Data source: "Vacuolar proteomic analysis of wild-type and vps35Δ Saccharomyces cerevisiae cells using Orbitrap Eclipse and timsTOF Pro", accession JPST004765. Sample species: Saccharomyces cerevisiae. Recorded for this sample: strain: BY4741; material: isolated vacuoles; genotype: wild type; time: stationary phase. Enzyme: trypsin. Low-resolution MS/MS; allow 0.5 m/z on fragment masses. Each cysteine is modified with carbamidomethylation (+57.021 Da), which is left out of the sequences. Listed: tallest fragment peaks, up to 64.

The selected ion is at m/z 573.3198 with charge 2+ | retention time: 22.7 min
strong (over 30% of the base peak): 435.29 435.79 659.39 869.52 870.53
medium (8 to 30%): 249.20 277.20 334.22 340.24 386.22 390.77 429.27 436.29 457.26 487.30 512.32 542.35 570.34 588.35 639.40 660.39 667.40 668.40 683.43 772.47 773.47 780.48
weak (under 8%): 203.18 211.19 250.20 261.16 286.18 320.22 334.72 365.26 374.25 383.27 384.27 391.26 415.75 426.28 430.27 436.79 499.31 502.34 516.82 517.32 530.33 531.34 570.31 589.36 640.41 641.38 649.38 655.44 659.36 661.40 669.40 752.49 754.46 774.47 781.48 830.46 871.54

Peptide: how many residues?
Length: 10 residues.

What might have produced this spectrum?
{"LYPLATFHLA": "99%"}

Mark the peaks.
435.29 -> y8^2+ | 869.52 -> y8 | 659.39 -> y6 | 870.53 -> y8 M+1 | 772.47 -> y7 | 660.39 -> y6 M+1 | 249.20 -> a2 | 570.34 -> y5-18 | 588.35 -> y5 | 340.24 -> y3 | 773.47 -> y7 M+1 | 277.20 -> b2 | 487.30 -> y4 or b4 | 530.33 -> a5 | 754.46 -> y7-18 | 516.82 -> y9^2+ | 589.36 -> y5 M+1 | 374.25 -> b3 | 203.18 -> y2